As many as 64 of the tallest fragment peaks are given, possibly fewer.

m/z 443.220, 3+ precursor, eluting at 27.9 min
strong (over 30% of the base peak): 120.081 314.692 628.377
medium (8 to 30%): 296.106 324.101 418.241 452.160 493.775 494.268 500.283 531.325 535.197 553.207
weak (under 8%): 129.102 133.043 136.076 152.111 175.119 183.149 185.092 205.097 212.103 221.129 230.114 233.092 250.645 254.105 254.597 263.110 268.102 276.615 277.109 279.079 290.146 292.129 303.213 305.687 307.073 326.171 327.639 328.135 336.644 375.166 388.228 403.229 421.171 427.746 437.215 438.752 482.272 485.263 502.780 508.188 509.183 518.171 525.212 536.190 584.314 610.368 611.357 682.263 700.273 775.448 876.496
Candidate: C(cam)YQTFPLDRK
Certainty: near certain, 99%
Calculated mass: 1326.6391 Da; Matched intensity: 82%; Order not shown by the fragments: R9-K10
Interpreted peaks: 628.377 (y5) | 120.081 (immonium F) | 314.692 (y5²⁺) | 553.207 (b4) | 531.325 (y4) | 296.106 (a2) | 535.197 (b4-H2O) | 494.268 (y8-NH3²⁺) | 452.160 (b3) | 418.241 (y3) | 324.101 (b2) | 493.775 (y8-H2O²⁺) | 303.213 (y2) | 133.043 (a1) | 502.780 (y8²⁺) | 230.114 (int QT) | 584.314 (y9²⁺) | 388.228 (y6²⁺) | 682.263 (b5-H2O) | 775.448 (y6) | 129.102 (y1-H2O) | 438.752 (y7²⁺) | 212.103 (int QT-H2O) | 136.076 (immonium Y) | 152.111 (y2²⁺) | 611.357 (y5-NH3) | 876.496 (y7) | 437.215 (p-H2O³⁺) | 525.212 (a4) | 292.129 (int YQ) | 326.171 (int PLD) | 700.273 (b5) | 610.368 (y5-H2O) | 482.272 (int PLDR) | 305.687 (y5-H2O²⁺)

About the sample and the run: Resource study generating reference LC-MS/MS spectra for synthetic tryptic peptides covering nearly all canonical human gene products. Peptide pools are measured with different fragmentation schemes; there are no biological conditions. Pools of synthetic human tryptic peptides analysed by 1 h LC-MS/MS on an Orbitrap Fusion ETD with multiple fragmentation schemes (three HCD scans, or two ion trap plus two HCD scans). Conditions of this sample: run type: standard. Spectra were acquired by HCD fragmentation. These are synthetic peptides, not a digest.